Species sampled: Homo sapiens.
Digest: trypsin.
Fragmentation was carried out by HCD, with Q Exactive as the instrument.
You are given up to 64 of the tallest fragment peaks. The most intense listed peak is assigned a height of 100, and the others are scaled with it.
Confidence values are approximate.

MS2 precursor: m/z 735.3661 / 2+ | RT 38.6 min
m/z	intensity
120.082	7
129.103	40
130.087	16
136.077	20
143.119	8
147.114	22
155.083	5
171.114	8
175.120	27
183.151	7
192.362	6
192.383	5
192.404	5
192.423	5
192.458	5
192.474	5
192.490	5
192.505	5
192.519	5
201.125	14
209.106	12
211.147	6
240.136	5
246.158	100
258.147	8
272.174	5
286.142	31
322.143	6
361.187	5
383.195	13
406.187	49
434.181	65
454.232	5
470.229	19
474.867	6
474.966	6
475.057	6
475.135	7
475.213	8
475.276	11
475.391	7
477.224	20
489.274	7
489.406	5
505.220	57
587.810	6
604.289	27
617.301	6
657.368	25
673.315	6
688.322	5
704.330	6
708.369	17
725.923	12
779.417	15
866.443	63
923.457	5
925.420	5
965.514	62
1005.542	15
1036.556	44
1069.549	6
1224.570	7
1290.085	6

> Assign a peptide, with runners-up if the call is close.
(-17.03)-QGQHAVSAYLADAR (0.99)

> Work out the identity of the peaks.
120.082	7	?
129.103	40	?
130.087	16	?
136.077	20	Y immonium
143.119	8	int(AV-CO)
147.114	22	?
155.083	5	?
171.114	8	int(AV)
175.120	27	y1
183.151	7	?
192.362	6	?
192.383	5	?
192.404	5	?
192.423	5	?
192.458	5	?
192.474	5	?
192.490	5	?
192.505	5	?
192.519	5	?
201.125	14	?
209.106	12	int(HA)
211.147	6	?
240.136	5	int(AVS-H2O)
246.158	100	y2
258.147	8	int(AVS)
272.174	5	?
286.142	31	?
322.143	6	int(SAY)
361.187	5	y3
383.195	13	?
406.187	49	a4
434.181	65	b4
454.232	5	?
470.229	19	?
474.867	6	?
474.966	6	?
475.057	6	?
475.135	7	?
475.213	8	?
475.276	11	?
475.391	7	?
477.224	20	a5
489.274	7	?
489.406	5	?
505.220	57	b5
587.810	6	?
604.289	27	b6
617.301	6	?
657.368	25	?
673.315	6	b7-H2O
688.322	5	?
704.330	6	?
708.369	17	y6
725.923	12	?
779.417	15	y7
866.443	63	y8
923.457	5	?
925.420	5	b9
965.514	62	y9
1005.542	15	?
1036.556	44	y10
1069.549	6	?
1224.570	7	b12
1290.085	6	?

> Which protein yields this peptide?
Regulator of telomere elongation helicase 1 (RTEL1, Q9NZ71), residues 1055 to 1068.

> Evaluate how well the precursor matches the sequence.
Calculation gives m/z 735.3602, hence an error of +8.0 ppm.

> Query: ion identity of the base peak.
That's y2 at m/z 246.158, in other words the last 2 residues (AR), charge 1+.

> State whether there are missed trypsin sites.
No, none.